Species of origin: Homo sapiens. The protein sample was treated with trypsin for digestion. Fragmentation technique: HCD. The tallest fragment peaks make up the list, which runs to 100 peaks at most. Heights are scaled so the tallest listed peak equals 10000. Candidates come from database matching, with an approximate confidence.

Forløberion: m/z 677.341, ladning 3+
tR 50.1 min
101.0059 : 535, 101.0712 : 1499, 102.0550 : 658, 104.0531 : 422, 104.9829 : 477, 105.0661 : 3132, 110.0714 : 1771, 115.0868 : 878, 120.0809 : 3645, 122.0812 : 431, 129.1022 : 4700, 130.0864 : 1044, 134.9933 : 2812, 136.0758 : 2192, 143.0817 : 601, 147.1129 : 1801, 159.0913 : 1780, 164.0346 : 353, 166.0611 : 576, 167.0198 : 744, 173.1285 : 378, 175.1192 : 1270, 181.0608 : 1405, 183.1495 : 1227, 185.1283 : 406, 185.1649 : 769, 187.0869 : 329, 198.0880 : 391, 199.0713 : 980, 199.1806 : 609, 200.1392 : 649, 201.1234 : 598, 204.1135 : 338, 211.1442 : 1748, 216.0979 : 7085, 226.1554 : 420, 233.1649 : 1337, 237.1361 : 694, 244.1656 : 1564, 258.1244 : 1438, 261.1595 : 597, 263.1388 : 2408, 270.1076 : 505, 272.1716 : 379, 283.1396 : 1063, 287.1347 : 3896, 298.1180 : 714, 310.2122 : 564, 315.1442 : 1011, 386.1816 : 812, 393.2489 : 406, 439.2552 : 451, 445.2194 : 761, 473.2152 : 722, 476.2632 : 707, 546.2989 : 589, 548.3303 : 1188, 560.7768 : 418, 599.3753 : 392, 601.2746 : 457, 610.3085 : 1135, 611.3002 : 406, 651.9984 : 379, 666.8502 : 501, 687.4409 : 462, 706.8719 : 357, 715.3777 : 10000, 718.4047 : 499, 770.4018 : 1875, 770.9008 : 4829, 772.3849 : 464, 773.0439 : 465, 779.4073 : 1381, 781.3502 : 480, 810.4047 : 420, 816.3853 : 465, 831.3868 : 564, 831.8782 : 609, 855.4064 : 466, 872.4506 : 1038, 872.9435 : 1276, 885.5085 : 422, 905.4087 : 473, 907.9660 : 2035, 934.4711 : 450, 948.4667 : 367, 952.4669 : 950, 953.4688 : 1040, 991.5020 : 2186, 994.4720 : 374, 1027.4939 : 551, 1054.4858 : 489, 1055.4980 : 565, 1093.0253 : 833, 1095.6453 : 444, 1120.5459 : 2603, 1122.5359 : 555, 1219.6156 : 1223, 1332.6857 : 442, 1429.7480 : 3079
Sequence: SQAWQPLVEGSENKGMLR 0.99
Backbone bonds with an ion: 12 of 17; Protein match: Supervillin (SVIL, O95425); Observed mass: 2029.001 Da
Marked peaks: 101.0712 is immonium Q, 102.0550 is immonium E, 104.0531 is immonium M, 159.0913 is immonium W, 175.1192 is y_1, 183.1495 is int PL-CO, 198.0880 is b_2-H2O, 199.0713 is b_2-NH3, 211.1442 is int PL, 216.0979 is b_2, 258.1244 is int AW, 270.1076 is b_3-NH3, 287.1347 is b_3, 310.2122 is int PLV, 315.1442 is int WQ, 386.1816 is int QAW, 439.2552 is int PLVE, 445.2194 is a_4, 473.2152 is b_4, 476.2632 is y_4, 560.7768 is y_10(2+), 601.2746 is b_5, 610.3085 is y_11(2+), 666.8502 is y_12(2+), 706.8719 is y_13-NH3(2+), 715.3777 is y_13(2+), 718.4047 is y_6, 770.4018 is y_14-H2O(2+), 770.9008 is y_14-NH3(2+), 779.4073 is y_14(2+), 872.4506 is y_15(2+), 907.9660 is y_16(2+), 934.4711 is y_8, 991.5020 is y_9, 1120.5459 is y_10, 1219.6156 is y_11, 1332.6857 is y_12, 1429.7480 is y_13